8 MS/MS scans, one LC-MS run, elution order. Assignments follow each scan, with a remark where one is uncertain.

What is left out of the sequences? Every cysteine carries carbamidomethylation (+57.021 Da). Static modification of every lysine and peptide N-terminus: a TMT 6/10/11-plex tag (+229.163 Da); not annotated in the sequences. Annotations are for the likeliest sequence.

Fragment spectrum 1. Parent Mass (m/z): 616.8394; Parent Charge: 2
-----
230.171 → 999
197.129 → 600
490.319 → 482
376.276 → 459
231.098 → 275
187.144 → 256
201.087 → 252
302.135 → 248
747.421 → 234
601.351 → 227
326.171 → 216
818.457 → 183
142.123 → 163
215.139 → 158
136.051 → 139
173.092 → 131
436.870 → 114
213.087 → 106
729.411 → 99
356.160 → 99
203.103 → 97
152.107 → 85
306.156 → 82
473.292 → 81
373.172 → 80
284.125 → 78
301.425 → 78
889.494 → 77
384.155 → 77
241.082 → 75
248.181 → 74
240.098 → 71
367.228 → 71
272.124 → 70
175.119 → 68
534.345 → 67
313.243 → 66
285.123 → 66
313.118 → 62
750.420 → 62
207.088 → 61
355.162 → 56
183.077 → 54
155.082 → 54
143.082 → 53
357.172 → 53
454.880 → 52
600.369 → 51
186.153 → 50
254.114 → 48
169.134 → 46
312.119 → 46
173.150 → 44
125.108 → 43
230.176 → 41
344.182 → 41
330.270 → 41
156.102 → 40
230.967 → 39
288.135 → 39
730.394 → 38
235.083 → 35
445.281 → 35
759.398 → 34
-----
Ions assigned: -
Rank 1: none found

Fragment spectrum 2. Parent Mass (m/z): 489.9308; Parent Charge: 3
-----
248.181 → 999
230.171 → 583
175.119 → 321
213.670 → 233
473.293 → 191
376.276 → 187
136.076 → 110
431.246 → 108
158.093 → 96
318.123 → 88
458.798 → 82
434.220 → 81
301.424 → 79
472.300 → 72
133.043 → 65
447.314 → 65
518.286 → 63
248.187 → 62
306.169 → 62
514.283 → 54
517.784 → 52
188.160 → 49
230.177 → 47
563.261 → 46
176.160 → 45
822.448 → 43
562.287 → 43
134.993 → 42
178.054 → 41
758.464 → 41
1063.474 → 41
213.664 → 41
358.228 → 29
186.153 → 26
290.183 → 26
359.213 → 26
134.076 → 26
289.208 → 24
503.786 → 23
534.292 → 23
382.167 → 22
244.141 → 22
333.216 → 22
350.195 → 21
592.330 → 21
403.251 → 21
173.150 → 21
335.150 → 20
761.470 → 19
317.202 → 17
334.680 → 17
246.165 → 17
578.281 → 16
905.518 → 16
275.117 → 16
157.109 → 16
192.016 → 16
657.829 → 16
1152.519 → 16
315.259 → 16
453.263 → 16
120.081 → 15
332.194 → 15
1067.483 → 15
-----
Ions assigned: -
Rank 1: unknown

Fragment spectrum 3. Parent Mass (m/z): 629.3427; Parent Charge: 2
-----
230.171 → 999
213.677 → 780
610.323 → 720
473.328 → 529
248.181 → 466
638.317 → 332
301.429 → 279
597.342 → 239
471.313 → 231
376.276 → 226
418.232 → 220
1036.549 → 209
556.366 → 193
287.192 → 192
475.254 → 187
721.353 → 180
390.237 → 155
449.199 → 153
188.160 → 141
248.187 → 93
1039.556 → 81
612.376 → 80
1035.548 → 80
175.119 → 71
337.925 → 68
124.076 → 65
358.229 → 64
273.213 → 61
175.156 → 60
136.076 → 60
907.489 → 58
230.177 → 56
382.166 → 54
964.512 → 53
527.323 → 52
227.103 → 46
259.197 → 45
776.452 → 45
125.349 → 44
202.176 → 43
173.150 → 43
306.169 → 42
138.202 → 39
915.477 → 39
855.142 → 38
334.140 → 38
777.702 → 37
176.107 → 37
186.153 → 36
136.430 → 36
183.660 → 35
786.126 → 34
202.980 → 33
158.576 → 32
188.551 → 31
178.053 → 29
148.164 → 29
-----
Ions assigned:
m/z 376.276: y1 +K
m/z 473.328: y2 +P
m/z 287.192: b1 +G
m/z 418.232: b2 +M
m/z 475.254: b3 +G
m/z 638.317: b4 +Y
m/z 556.366: y3-CH4SO
m/z 776.452: y5-CH4SO
m/z 907.489: y6-CH4SO
m/z 721.353: b5-CH4SO
m/z 259.197: a1
m/z 390.237: a2
m/z 610.323: a4
m/z 597.342: precursor-CH4SO++
m/z 136.076: immonium Y
m/z 230.171: cleaved tag
Rank 1: GMGYM[Oxidation]PK - 0.85
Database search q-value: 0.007 | Residues the ladder does not order: none

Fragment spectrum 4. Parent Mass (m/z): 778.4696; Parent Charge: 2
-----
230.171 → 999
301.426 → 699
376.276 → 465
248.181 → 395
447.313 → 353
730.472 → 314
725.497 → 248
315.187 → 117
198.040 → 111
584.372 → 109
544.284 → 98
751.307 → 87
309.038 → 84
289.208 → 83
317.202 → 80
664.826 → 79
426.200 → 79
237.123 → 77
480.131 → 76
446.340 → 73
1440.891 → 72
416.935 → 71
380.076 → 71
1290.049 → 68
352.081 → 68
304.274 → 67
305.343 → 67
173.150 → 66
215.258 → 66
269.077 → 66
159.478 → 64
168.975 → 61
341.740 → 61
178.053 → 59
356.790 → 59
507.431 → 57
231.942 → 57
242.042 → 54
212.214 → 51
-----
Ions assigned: -
Rank 1: no confident match

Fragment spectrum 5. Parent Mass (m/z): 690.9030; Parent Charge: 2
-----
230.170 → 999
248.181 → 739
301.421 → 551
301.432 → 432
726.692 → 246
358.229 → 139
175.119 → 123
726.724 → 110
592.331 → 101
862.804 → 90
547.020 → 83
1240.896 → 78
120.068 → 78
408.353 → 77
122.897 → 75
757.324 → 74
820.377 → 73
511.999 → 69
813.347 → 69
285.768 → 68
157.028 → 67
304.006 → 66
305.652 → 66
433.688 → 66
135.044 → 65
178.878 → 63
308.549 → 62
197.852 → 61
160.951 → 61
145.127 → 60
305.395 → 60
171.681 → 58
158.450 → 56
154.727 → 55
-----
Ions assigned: -
Rank 1: unidentified

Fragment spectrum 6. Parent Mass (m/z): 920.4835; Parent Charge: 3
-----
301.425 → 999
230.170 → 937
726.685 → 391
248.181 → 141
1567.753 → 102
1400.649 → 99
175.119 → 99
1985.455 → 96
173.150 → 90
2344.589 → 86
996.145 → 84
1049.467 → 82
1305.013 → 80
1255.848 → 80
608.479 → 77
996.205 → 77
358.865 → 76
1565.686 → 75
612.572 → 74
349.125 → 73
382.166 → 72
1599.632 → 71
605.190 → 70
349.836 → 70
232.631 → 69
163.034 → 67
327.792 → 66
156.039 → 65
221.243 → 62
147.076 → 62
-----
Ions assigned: -
Rank 1: none found

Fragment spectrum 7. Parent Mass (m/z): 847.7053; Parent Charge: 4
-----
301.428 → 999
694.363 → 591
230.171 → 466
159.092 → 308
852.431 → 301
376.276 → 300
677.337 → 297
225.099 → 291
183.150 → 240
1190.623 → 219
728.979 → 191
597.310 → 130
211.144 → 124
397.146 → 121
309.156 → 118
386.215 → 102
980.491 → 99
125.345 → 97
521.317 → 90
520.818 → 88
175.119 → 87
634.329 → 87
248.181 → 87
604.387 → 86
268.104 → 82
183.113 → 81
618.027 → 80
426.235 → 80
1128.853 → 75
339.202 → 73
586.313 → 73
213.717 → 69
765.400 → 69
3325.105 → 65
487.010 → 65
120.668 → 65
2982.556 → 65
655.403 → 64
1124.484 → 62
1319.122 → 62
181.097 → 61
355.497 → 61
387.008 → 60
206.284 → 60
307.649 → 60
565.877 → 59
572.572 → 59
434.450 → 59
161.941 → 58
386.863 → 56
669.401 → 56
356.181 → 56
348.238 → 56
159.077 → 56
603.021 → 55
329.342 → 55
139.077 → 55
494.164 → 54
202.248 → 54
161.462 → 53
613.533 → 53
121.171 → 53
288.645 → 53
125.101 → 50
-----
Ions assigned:
m/z 175.119: y1 +R
m/z 386.215: y3 +PN
m/z 597.310: y5 +PN
m/z 694.363: y6 +P
m/z 765.400: y7 +A
m/z 852.431: y8 +S
m/z 980.491: y9 +Q
m/z 1190.623: y11 +PL
m/z 586.313: b4
m/z 520.818: b6++ +PK
m/z 669.401: b9++ +PTV
m/z 677.337: y6-NH3
m/z 309.156: internal PPN
m/z 339.202: internal PLQ
m/z 426.235: internal PTVQ
m/z 159.092: immonium W
m/z 230.171: cleaved tag
m/z 521.317: b6++ 13C
Rank 1: ANGNPKPTVQWM[Oxidation]VNGEPLQSAPPNPNR - 0.90
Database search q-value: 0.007 | Residues the ladder does not order: A1-N4, P5-K6, P7-V9, Q10-E16, P17-L18, P23-N24, P25-N26

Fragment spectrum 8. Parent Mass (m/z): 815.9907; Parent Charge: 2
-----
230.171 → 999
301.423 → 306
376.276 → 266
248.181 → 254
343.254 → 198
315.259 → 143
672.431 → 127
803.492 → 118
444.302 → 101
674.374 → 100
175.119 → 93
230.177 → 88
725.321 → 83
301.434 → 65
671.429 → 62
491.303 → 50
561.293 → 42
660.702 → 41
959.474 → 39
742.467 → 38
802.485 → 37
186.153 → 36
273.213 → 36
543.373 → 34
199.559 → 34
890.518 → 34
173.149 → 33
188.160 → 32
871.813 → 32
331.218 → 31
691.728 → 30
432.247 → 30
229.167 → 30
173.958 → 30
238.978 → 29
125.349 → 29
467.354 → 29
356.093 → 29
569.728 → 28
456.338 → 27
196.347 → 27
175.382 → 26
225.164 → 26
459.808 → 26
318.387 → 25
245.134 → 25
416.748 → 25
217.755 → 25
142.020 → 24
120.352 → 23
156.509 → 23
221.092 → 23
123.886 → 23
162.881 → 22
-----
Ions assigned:
m/z 376.276: y1 +K
m/z 491.303: y2 +D
m/z 802.485: y5 +PTL
m/z 343.254: b1 +I
m/z 444.302: b2 +T
m/z 543.373: b3 +V
m/z 671.429: b4 +Q
m/z 742.467: b5 +A
m/z 315.259: a1
m/z 230.171: cleaved tag
Rank 1: ITVQASPTLDK - 0.90
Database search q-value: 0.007 | Residues the ladder does not order: P7-L9

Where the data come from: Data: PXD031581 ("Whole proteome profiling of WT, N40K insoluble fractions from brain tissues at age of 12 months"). This one is from Mus musculus. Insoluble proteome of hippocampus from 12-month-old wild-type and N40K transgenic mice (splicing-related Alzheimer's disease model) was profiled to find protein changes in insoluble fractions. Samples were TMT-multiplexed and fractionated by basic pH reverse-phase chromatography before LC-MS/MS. Experimental condition: run type: fraction series; material: hippocampus; time: 12 months of age; extract: RIPA-insoluble fraction (8 M urea, 2% SDS); tmt mix: wild type and N40K transgenic; fraction: 15. The enzyme used for digestion was trypsin. The mass spectrometer used was Q Exactive HF, with HCD as the fragmentation method.